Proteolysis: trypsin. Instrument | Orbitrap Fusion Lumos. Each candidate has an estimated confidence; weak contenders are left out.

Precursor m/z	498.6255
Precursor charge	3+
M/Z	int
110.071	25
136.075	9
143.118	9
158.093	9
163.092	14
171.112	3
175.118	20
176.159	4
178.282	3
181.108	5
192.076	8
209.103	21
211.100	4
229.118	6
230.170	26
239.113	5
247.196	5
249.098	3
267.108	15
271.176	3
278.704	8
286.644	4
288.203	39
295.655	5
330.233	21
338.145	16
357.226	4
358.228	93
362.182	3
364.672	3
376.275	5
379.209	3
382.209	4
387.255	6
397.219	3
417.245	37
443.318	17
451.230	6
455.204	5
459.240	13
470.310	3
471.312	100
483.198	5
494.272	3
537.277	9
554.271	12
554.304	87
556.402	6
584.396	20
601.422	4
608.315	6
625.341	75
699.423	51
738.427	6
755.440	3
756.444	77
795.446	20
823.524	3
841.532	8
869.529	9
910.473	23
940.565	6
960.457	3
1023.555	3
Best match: [+229.1629]-QLIDGIAHELR
Confidence: very strong, 99%
PTMs: a TMT 6/10/11-plex tag on the N-terminus
Chemical formula: C63[13C]4H113N18[15N]O19
Calculated monoisotopic mass: 1492.8565 Da
Explained intensity: 86%
Cleavages seen: 10 of 10
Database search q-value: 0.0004
Measured neutral mass: 1492.855 Da
Order not shown by the fragments: none
Peak assignments: 110.071 Imm-H | 143.118 internal GI-CO | 158.093 y1-NH3 | 171.112 internal GI | 175.118 y1 | 181.108 internal AH-CO | 209.103 internal AH | 229.118 internal ID | 230.170 intact tag | 239.113 internal HE-CO | 249.098 internal HE-H2O | 267.108 internal HE | 271.176 y2-NH3 | 288.203 y2 | 330.233 a1 | 338.145 internal AHE | 358.228 b1 | 379.209 internal GIAH | 417.245 y3 | 443.318 a2 | 451.230 internal IAHE | 471.312 b2 | 537.277 y4-NH3 | 554.304 y4 | 556.402 a3 | 584.396 b3 | 608.315 y5-NH3 | 625.341 y5 | 699.423 b4 | 738.427 y6 | 756.444 b5 | 795.446 y7 | 841.532 a6 | 869.529 b6 | 910.473 y8 | 940.565 b7 | 1023.555 y9